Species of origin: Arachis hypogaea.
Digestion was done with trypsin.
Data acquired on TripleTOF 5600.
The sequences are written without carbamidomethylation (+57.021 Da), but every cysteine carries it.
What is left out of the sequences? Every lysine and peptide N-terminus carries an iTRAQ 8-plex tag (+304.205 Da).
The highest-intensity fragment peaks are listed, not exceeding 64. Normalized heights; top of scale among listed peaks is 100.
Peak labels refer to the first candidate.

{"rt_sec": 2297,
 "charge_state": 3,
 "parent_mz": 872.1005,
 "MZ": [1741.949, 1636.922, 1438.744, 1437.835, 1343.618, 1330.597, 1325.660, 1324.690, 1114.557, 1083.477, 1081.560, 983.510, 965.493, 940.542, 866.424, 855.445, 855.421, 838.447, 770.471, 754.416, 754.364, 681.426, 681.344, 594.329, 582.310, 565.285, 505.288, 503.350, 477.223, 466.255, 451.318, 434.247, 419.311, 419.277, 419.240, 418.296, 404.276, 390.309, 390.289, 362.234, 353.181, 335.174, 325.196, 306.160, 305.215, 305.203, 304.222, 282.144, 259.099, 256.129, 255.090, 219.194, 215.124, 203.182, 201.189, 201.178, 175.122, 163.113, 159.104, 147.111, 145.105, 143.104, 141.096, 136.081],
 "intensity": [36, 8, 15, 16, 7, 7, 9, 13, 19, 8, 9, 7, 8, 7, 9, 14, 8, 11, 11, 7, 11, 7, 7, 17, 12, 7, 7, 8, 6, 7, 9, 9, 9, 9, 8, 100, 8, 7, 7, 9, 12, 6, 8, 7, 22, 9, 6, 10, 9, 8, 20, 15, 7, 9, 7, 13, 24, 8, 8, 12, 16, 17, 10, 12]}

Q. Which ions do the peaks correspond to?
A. {"175.122": "y1 +R", "306.160": "y2 +M", "419.240": "y3 +L", "582.310": "y4 +Y", "855.445": "y7 +TTA", "983.510": "y8 +Q", "1114.557": "y9 +M", "1330.597": "y11 +TD", "418.296": "b1 +I", "770.471": "b5", "565.285": "y4-NH3", "965.493": "y8-H2O", "681.426": "b4-H2O", "390.309": "a1", "866.424": "parent-NH3^3+", "256.129": "int PSA", "282.144": "int PPS", "353.181": "int PPSA", "594.329": "int PPSALQ", "305.215": "cleaved tag"}

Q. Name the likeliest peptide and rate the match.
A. IPPSALQSGETDMQTTAYLMR
Match confidence: 99%

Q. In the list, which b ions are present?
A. b1 and b5.

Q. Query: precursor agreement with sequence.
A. The computed m/z is 872.1101; the error is therefore -11.0 ppm.

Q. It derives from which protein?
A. Amidase domain-containing protein (Ahy_B10g100801, A0A444WXX6), residues 534 to 554.